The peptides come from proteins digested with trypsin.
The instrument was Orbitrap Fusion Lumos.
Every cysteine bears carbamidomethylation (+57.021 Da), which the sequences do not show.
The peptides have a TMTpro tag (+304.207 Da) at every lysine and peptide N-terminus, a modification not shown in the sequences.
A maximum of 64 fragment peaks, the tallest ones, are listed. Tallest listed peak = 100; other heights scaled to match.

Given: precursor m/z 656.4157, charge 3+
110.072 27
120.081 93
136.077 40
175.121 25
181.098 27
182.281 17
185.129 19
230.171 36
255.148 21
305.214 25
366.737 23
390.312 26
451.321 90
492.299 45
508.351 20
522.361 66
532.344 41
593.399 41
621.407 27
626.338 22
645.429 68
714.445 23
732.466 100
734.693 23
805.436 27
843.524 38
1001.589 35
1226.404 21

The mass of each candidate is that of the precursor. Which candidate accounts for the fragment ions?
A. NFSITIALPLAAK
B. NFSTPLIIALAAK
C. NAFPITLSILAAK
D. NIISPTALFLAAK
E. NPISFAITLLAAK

D, peptide NIISPTALFLAAK. Matched b and y ions: 3 for A, 3 for B, 3 for C, 7 for D and 3 for E.

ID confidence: secure, 99%
What each peak is: 120.081 [imm. F]; 185.129 [internal AL]; 305.214 [intact tag]; 451.321 [y1]; 522.361 [y2]; 532.344 [b2]; 593.399 [y3]; 645.429 [b3]; 714.445 [b4-H2O]; 732.466 [b4]; 1001.589 [b7]